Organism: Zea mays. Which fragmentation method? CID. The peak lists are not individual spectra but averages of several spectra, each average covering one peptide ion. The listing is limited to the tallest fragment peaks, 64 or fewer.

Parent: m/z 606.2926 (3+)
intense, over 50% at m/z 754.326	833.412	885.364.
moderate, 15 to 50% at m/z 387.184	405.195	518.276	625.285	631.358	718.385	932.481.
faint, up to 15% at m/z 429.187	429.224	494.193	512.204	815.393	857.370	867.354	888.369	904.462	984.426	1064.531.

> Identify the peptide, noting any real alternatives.
* TGEHSIEMVDSLIEEK (confidence 99%)

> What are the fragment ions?
y3-18 (387.184); y3 (405.195); DSLI internal (429.224); b5-18 (494.193); b5 (512.204); y4 (518.276); b6 (625.285); y5 (631.358); y6 (718.385); b7 (754.326); y7 (833.412); a8 (857.370); b8-18 (867.354); b8 (885.364); y8 (932.481); b9 (984.426)